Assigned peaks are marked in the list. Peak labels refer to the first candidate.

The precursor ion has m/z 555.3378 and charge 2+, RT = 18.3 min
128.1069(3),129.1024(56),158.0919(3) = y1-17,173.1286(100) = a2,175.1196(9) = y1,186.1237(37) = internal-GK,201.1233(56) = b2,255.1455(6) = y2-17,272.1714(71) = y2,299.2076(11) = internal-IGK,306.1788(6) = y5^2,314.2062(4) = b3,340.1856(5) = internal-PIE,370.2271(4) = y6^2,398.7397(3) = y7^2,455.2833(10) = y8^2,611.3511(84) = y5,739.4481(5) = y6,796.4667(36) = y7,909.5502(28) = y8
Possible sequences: {"TVIGKPIEPR": 0.99}
Elemental formula: C50H88N14O14 | Theoretical neutral mass: 1108.6604 Da | Mass error: +0.5 ppm | Bonds covered: 6 of 9 | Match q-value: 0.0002 | Source protein: Peroxisomal bifunctional enzyme (Ehhadh, Q9DBM2) | Residues: 185-194 | Taxon: Mus musculus | Observed mass: 1108.661 Da | Order not fixed by the main ion series: T1-V2, P6-E8

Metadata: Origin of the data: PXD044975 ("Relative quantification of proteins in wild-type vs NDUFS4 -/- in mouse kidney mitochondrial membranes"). In terms of species, the sample is from Mus musculus. Experimental condition: material: kidney mitochondrial membranes; genotype: wild type; health: healthy; time: age 4-5 weeks. Proteins were cut into peptides with trypsin. Setup: Q Exactive HF, HCD.